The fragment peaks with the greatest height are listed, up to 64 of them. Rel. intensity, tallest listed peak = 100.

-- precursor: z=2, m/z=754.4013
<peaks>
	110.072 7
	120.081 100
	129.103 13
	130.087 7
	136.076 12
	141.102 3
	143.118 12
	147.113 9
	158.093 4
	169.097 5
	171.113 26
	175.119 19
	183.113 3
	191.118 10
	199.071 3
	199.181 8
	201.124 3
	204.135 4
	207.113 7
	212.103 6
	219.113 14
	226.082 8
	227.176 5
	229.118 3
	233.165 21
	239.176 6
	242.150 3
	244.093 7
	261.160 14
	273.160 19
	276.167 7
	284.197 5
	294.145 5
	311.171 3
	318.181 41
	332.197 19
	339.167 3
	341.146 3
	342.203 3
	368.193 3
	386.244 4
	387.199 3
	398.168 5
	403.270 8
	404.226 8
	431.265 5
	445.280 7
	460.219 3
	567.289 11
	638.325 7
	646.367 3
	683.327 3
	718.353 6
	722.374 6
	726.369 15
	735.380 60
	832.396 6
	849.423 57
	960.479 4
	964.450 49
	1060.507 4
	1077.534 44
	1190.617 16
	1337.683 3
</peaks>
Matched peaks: 120.081 -> Imm-F, 136.076 -> Imm-Y, 141.102 -> internal-PA-28, 143.118 -> a2, 158.093 -> y1-17, 169.097 -> internal-PA, 171.113 -> b2, 175.119 -> y1, 191.118 -> internal-AF-28, 199.181 -> internal-LL-28, 201.124 -> internal-LD-28, 212.103 -> internal-NP, 219.113 -> internal-AF, 227.176 -> internal-LL, 229.118 -> internal-LD, 233.165 -> internal-FL-28, 261.160 -> internal-FL, 276.167 -> y2, 318.181 -> b3, 332.197 -> internal-AFL, 342.203 -> internal-LLD, 368.193 -> y6^2+, 387.199 -> y3-17, 398.168 -> internal-DNPA, 403.270 -> a4, 404.226 -> y3, 431.265 -> b4, 445.280 -> internal-AFLL, 460.219 -> internal-PAYQ, 567.289 -> y4, 638.325 -> y5, 718.353 -> y6-17, 735.380 -> y6, 832.396 -> y7-17, 849.423 -> y7, 964.450 -> y8, 1060.507 -> y9-17, 1077.534 -> y9, 1190.617 -> y10, 1337.683 -> y11
Suggested sequence: VAFLLDNPAYQTR (99%)
Elemental formula: C69H106N18O20 | Theoretical neutral mass: 1506.7831 Da | Precursor error: +3.3 ppm | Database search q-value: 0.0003 | Observed mass: 1506.788 Da | Order taken from the database: V1-A2

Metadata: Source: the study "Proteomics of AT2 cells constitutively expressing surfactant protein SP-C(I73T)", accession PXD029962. The sample was taken from Mus musculus. Sample details: strain: C57BL/6J; material: isolated lung alveolar type 2 cells; genotype: wild type (WT/CreERT). Enzymatic digestion was performed using trypsin. Instrument: Q Exactive HF; fragmentation: HCD.